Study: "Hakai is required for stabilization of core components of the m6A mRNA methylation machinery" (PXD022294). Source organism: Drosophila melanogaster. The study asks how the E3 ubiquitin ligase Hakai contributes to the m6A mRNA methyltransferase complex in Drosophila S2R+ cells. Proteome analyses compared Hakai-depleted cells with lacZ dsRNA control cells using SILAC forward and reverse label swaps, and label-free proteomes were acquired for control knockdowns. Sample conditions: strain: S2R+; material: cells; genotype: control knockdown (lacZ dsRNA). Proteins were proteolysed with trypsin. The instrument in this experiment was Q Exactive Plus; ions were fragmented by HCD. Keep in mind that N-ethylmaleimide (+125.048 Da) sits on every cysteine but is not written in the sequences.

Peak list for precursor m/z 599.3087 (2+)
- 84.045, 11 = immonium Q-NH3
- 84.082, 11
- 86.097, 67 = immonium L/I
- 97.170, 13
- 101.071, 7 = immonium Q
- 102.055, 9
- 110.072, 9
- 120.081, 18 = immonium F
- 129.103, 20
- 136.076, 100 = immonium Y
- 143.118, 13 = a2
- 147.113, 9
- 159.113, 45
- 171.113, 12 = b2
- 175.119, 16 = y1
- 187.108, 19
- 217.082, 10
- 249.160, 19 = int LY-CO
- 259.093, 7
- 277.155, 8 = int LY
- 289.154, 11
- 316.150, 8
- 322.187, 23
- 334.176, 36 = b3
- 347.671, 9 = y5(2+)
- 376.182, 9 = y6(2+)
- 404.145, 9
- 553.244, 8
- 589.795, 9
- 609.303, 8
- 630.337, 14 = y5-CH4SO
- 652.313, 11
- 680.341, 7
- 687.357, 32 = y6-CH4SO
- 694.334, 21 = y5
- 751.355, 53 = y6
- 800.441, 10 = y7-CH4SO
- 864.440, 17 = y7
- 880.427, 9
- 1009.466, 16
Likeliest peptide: GLYLGPQFM[+15.9949]R 99%
Molecular formula: C55H84N14O14S
Calculated mass: 1196.6012 Da
Precursor mass error: +1.4 ppm
Share of listed intensity explained: 63%
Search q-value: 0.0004
Protein: Rab3 GTPase-activating protein catalytic subunit (Rab3GAP1, Q9VQ26)
Taxon: Drosophila melanogaster
Order taken from the database: G1-L2, P6-M9